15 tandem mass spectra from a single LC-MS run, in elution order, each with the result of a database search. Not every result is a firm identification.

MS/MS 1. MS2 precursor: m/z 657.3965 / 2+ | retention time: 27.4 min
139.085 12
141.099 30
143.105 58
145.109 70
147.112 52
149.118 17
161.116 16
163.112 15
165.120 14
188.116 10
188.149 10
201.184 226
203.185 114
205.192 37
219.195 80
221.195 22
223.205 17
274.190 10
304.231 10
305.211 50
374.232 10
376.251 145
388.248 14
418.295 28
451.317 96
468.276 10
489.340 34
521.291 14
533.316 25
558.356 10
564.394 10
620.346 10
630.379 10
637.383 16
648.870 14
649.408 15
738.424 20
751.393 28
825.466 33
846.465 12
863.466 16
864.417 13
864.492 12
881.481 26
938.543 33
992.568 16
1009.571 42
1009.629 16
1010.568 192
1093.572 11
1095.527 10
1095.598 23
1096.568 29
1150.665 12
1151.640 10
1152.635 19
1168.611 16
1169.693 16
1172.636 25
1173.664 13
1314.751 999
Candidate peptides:
- [iTRAQ8plex]-ALSTGEK[iTRAQ8plex] | strong
Precursor error: -2.1 ppm | Neutral mass: 1312.778 Da | Order taken from the database: G5-E6
Explained peaks:
ion	m/z
tag ion	305.21
b_1	376.25
y_1	451.32
b_2	489.34
b_3-H2O	558.36
y_3-NH3	620.35
y_3	637.38
y_4	738.42
y_5	825.47
b_6	863.47
y_6	938.54

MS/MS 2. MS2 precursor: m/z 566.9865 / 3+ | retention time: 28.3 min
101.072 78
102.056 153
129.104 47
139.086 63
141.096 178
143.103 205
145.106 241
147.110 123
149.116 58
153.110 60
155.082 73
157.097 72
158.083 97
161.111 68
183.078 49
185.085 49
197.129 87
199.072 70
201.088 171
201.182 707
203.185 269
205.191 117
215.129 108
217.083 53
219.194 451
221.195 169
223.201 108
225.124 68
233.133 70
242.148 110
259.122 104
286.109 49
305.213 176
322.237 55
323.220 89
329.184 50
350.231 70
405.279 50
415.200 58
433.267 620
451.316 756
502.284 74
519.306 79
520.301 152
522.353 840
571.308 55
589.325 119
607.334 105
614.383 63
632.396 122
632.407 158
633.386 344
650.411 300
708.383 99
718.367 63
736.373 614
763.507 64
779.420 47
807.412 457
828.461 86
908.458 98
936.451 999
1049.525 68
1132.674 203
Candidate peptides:
- [iTRAQ8plex]-QSSEAEIQAK[iTRAQ8plex] | very strong
Precursor error: -1.9 ppm | Neutral mass: 1697.938 Da | Order taken from the database: none
Explained peaks:
ion	m/z
E immonium	102.06
internal SE-H2O	199.07
internal EA	201.09
internal SE	217.08
internal IQ	242.15
tag ion	305.21
a_1	405.28
b_1	433.27
y_1	451.32
b_2	520.30
y_2	522.35
b_3-H2O	589.33
b_3	607.33
y_3-H2O	632.40
y_3-NH3	633.39
y_3	650.41
a_4	708.38
b_4-H2O	718.37
b_4	736.37
a_5	779.42
b_5	807.41
a_6	908.46
b_6	936.45

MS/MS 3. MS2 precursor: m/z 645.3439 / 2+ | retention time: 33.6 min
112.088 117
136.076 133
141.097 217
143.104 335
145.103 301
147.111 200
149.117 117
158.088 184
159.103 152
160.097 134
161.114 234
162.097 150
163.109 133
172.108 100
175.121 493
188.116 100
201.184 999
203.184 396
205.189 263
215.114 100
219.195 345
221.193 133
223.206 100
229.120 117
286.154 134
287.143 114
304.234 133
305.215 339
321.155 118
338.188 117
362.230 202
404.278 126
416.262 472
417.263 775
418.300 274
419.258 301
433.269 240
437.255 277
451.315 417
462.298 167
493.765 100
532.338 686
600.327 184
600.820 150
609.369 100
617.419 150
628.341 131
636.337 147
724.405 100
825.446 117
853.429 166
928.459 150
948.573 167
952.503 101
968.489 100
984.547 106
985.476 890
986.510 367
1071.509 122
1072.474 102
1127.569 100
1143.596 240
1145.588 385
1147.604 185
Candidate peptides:
- [iTRAQ8plex]-GQFSEVYR | very strong
Precursor error: +1.1 ppm | Neutral mass: 1288.673 Da | Order taken from the database: Q2-S4
Explained peaks:
ion	m/z
R-NH3 immonium	112.09
Y immonium	136.08
y_1	175.12
tag ion	305.22
y_2-NH3	321.16
y_2	338.19
b_1	362.23
y_3	437.26
a_2	462.30
a_3	609.37
precursor-H2O 2+	636.34
b_4	724.41
a_5	825.45
b_5	853.43
y_7	928.46
b_6	952.50

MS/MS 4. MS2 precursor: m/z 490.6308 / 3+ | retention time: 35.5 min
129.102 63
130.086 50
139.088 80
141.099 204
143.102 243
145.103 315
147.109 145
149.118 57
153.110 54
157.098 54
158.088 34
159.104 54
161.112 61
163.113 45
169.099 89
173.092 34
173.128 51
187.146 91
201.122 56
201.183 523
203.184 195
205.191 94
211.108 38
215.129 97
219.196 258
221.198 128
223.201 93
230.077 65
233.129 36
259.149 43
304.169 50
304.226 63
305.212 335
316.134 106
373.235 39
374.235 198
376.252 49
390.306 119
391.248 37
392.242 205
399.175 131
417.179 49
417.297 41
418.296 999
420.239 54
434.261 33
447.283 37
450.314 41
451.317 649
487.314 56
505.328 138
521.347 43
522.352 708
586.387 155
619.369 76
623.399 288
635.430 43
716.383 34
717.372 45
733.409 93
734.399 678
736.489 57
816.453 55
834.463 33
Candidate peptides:
- [iTRAQ8plex]-SLNDITAK[iTRAQ8plex] | very strong
Precursor error: -0.3 ppm | Neutral mass: 1468.871 Da | Order taken from the database: none
Explained peaks:
ion	m/z
tag ion	305.21
b_1	392.24
y_1	451.32
b_2-H2O	487.31
b_2	505.33
y_2	522.35
b_3	619.37
y_3	623.40
b_4-H2O	716.38
b_4-NH3	717.37
b_4	734.40
y_4	736.49

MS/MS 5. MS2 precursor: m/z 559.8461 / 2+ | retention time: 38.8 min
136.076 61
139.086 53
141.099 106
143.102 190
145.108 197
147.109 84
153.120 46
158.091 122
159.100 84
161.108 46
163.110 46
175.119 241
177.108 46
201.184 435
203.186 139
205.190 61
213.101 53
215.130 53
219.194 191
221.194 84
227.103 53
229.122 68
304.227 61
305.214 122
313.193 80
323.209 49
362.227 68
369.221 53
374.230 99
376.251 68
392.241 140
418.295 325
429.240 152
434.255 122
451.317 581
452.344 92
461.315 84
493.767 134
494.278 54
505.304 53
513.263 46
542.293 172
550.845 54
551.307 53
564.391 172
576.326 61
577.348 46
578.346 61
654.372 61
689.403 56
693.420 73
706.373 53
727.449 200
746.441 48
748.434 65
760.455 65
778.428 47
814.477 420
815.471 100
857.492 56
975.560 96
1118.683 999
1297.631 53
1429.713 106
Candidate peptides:
- [iTRAQ8plex]-SPLSALAR | strong
Precursor error: +1.3 ppm | Neutral mass: 1117.678 Da | Order taken from the database: P2-S4, L6-A7
Explained peaks:
ion	m/z
y_1-NH3	158.09
y_1	175.12
tag ion	305.21
b_1	392.24
precursor-H2O 2+	550.85
b_4	689.40
y_7	727.45
b_5	760.46
precursor	1118.68

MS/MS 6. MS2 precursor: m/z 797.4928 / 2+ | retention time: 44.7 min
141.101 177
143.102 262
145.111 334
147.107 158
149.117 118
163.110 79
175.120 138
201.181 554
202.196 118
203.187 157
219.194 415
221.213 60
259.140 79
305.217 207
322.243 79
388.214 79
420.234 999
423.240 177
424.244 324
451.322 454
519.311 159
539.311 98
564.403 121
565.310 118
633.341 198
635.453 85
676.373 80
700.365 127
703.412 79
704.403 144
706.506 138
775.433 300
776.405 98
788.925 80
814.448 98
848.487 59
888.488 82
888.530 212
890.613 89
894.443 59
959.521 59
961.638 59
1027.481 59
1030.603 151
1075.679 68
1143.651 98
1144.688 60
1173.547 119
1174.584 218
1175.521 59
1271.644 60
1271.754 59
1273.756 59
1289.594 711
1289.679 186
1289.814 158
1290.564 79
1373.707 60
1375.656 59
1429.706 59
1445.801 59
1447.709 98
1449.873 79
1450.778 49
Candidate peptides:
- [iTRAQ8plex]-DVNAAIAAIK[iTRAQ8plex] | very strong
Precursor error: -0.0 ppm | Neutral mass: 1592.971 Da | Order taken from the database: I6-A8
Explained peaks:
ion	m/z
b_1	420.23
y_1	451.32
b_2	519.31
y_2	564.40
b_3	633.34
b_5	775.43
y_6	890.61
y_7	961.64
b_8	1030.60
y_8	1075.68
b_9	1143.65

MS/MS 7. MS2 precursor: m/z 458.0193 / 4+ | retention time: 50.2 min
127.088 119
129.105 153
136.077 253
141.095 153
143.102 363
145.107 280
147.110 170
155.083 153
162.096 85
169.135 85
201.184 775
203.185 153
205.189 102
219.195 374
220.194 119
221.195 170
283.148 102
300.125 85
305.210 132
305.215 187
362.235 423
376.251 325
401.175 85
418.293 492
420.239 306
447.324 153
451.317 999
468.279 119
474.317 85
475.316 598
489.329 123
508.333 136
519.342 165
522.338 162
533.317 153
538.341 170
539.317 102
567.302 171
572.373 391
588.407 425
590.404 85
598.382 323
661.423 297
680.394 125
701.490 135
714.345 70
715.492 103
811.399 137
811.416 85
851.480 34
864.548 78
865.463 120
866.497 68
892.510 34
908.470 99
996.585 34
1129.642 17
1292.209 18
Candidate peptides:
- [iTRAQ8plex]-AVLLVGLC[Methylthio]DSGK[iTRAQ8plex] | strong
Precursor error: +3.8 ppm | Neutral mass: 1828.048 Da | Order taken from the database: V5-S10
Explained peaks:
ion	m/z
tag ion	305.22
b_1	376.25
a_2	447.32
y_1	451.32
b_2	475.32
y_2	508.33
b_3	588.41
b_4	701.49

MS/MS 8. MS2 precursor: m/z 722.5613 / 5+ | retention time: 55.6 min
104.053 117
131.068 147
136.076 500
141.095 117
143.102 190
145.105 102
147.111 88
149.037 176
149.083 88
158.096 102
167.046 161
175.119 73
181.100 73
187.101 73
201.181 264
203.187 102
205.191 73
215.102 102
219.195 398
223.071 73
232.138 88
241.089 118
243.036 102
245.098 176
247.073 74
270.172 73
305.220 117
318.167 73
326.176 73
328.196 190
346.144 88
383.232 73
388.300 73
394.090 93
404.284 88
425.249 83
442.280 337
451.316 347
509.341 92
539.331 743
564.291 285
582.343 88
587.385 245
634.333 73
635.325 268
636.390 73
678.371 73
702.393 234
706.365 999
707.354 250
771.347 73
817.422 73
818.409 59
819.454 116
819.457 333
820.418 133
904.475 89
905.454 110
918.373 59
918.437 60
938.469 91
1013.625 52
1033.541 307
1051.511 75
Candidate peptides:
- [iTRAQ8plex]-SGDAAIVDMVPGK[iTRAQ8plex]PM[Oxidation]C[Methylthio]VESFSDYPPLGR | weak
- [iTRAQ8plex]-SGDAAIVDM[Oxidation]VPGK[iTRAQ8plex]PMC[Methylthio]VESFSDYPPLGR | very weak
Neutral mass: 3607.770 Da
Explained peaks for the first candidate:
ion	m/z
M immonium	104.05
Y immonium	136.08
y_1	175.12
internal VD	215.10
y_2	232.14
internal DM	247.07
y_5 2+	270.17
y_3-NH3	328.20
internal VDM	346.14
internal PM[Oxidation]C[Methylthio]	394.09
y_4-NH3	425.25
y_4	442.28
y_5	539.33
b_3	564.29
internal PGK[iTRAQ8plex]	587.39
b_4	635.33
a_5	678.37
y_6	702.39
b_5	706.37
y_7	817.42
b_6	819.45
b_8	1033.54
y_9	1051.51

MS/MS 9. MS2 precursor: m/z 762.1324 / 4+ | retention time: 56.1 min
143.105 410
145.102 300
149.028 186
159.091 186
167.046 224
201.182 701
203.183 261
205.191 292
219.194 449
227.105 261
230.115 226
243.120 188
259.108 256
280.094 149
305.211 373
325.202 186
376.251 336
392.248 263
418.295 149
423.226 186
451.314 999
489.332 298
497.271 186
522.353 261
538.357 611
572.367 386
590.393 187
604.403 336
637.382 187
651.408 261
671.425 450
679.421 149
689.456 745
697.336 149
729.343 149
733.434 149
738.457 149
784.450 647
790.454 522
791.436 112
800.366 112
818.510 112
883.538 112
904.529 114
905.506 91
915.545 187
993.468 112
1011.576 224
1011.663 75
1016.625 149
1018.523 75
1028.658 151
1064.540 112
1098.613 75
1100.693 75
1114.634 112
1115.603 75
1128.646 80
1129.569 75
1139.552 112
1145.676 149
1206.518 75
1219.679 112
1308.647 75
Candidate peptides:
- [iTRAQ8plex]-SIVEGIIEEEEEDEEGSESISK[iTRAQ8plex] | strong
Precursor error: -0.6 ppm | Neutral mass: 3044.500 Da | Order taken from the database: I2-V3, E9-E15, G16-E18, S19-I20
Explained peaks:
ion	m/z
tag ion	305.21
b_1	392.25
y_1	451.31
y_7-H2O 2+	497.27
y_2	538.36
b_3	604.40
b_4	733.43
y_4	738.46
b_5	790.45
y_7	1011.58
b_7	1016.63
b_8	1145.68

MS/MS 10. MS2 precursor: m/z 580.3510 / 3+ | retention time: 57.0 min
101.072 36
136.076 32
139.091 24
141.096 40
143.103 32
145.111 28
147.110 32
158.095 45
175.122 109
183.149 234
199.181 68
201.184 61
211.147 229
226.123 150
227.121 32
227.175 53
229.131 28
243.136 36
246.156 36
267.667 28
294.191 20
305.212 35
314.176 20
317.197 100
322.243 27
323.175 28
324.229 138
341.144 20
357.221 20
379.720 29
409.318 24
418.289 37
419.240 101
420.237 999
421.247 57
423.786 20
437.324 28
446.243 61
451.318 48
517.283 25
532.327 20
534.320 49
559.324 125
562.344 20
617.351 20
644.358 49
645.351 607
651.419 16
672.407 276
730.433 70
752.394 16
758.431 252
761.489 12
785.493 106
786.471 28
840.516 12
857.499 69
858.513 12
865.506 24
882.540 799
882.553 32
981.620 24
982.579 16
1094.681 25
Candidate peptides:
- [iTRAQ8plex]-DPQLVPILIEAAR | very strong
Precursor error: +0.9 ppm | Neutral mass: 1738.031 Da | Order taken from the database: none
Explained peaks:
ion	m/z
Q immonium	101.07
y_1-NH3	158.10
y_1	175.12
internal IL-CO	199.18
internal IL	227.18
y_2-NH3	229.13
internal IE	243.14
y_2	246.16
tag ion	305.21
y_3	317.20
internal PIL	324.23
b_1	420.24
y_4	446.24
b_2	517.28
y_5	559.32
a_3	617.35
b_3	645.35
y_6	672.41
b_4	758.43
y_7	785.49
b_5	857.50
y_8-NH3	865.51
y_8	882.54
y_9	981.62
y_10	1094.68

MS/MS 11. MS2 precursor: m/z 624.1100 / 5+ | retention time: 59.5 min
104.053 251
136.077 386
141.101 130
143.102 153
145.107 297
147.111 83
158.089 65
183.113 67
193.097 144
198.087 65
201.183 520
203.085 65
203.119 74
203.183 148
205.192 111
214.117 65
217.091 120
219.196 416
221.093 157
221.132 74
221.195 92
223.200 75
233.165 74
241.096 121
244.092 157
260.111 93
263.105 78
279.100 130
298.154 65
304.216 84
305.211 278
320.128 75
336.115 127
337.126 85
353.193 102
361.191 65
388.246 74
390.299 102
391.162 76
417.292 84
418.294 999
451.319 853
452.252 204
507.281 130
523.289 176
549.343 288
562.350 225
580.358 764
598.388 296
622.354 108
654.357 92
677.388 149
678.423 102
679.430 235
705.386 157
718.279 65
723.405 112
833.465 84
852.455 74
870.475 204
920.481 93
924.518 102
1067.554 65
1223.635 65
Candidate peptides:
- [iTRAQ8plex]-IMQSSSEVGYDAMAGDFVNMVEK[iTRAQ8plex] | strong
Precursor error: +0.3 ppm | Neutral mass: 3115.514 Da | Order taken from the database: S4-E7, V8-G9, Y10-V18, N19-M20
Explained peaks:
ion	m/z
M immonium	104.05
Y immonium	136.08
internal GY-CO	193.10
internal AM	203.09
internal VN	214.12
internal GY	221.09
internal AGD	244.09
internal DF	263.11
internal YD	279.10
tag ion	305.21
a_1	390.30
internal AGDF	391.16
b_1	418.29
y_1	451.32
b_2	549.34
y_2-H2O	562.35
y_2	580.36
b_3	677.39
y_3	679.43
b_5-H2O	833.47
b_6-H2O	920.48
y_5	924.52
b_7	1067.55
b_9	1223.64

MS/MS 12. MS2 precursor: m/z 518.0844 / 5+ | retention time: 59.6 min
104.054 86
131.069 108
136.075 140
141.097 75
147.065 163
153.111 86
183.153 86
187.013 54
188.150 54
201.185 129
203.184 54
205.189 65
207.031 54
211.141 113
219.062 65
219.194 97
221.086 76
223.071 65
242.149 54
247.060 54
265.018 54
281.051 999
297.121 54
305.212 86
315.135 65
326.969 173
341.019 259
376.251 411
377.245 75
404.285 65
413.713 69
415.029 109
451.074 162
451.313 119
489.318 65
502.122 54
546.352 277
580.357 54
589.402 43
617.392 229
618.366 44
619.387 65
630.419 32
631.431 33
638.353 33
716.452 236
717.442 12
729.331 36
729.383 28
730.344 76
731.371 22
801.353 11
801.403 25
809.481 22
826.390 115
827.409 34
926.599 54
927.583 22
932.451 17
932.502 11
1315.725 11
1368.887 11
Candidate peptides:
- [iTRAQ8plex]-AIGAVPLIQGEYMIPC[Methylthio]EK[iTRAQ8plex] | strong
Precursor error: -1.0 ppm | Neutral mass: 2585.386 Da | Order taken from the database: I2-G3, P6-L7, I8-I14, P15-C16
Explained peaks:
ion	m/z
M immonium	104.05
Y immonium	136.08
internal IGA	242.15
tag ion	305.21
b_1	376.25
y_4 2+	413.71
y_1	451.31
b_3	546.35
y_2	580.36
b_4	617.39
internal PLIQGE	638.35
b_5	716.45
b_7	926.60

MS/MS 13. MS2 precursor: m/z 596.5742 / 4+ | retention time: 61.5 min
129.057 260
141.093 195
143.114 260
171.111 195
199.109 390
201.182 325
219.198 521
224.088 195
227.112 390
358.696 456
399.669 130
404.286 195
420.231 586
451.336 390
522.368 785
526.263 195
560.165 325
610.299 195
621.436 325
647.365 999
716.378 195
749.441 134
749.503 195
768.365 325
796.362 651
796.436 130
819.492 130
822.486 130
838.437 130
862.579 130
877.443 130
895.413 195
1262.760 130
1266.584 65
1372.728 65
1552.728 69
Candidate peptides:
- [iTRAQ8plex]-DLNC[Methylthio]VPEIADTLGAVAK[iTRAQ8plex] | strong
Precursor error: -3.0 ppm | Neutral mass: 2382.268 Da | Order taken from the database: D1-N3, V5-E7, I8-K17
Explained peaks:
ion	m/z
b_3	647.37
a_4	768.37
b_4	796.36
y_10	1262.76

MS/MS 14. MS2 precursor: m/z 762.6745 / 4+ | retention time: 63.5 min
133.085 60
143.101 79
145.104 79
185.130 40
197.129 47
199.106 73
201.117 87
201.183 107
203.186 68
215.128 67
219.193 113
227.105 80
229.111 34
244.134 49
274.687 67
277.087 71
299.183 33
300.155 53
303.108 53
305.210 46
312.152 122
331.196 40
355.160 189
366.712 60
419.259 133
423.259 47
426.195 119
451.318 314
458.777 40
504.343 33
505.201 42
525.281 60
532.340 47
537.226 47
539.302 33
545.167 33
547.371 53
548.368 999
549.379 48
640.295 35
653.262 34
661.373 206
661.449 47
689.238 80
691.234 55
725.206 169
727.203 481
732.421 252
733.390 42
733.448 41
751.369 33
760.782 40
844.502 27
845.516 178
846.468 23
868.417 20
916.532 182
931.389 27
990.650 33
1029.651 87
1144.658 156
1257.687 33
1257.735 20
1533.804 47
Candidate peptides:
- [iTRAQ8plex]-NLEALALDLM[Oxidation]EPEQAVDLTLPK[iTRAQ8plex] | very strong
Precursor error: -1.1 ppm | Neutral mass: 3046.669 Da | Order taken from the database: L7-D8, M10-E11, P12-T19
Explained peaks:
ion	m/z
internal AL	185.13
y_2 2+	274.69
internal M[Oxidation]E	277.09
internal ALD	300.16
tag ion	305.21
internal PEQ	355.16
b_1	419.26
internal PEQA	426.20
y_1	451.32
a_2	504.34
b_2	532.34
y_2	548.37
internal PEQAVD	640.30
b_3	661.37
y_3	661.45
b_4	732.42
b_5	845.52
b_6	916.53
b_8	1144.66
b_9	1257.74
b_11	1533.80

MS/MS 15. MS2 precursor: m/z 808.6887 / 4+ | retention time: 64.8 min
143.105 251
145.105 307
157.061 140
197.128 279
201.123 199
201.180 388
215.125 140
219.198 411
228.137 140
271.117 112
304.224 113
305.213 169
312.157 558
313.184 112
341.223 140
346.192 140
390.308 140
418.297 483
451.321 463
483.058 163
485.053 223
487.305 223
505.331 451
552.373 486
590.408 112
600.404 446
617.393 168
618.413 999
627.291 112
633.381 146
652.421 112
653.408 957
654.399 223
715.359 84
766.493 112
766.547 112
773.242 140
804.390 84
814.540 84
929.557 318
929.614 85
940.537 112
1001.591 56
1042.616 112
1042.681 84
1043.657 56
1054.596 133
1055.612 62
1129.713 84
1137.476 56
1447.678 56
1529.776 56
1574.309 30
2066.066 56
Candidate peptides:
- [iTRAQ8plex]-ISIPVDISDSDMM[Oxidation]LNIINSSITTK[iTRAQ8plex] | weak
- [iTRAQ8plex]-ISIPVDISDSDM[Oxidation]MLNIINSSITTK[iTRAQ8plex] | weak
Neutral mass: 3230.726 Da
Explained peaks for the first candidate:
ion	m/z
internal PV	197.13
internal SI	201.12
tag ion	305.21
internal PVD	312.16
a_1	390.31
b_1	418.30
y_1	451.32
b_2	505.33
y_2	552.37
a_3	590.41
b_3-H2O	600.40
b_3	618.41
y_3	653.41
y_4	766.49
b_5	814.54
b_6	929.56
y_7	1054.60

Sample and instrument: Species: Homo sapiens. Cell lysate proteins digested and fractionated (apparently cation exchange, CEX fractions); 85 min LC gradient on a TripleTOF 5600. Experimental condition: strain: Calu-3; material: cells. Proteolysis was carried out with trypsin. Acquired on TripleTOF 5600.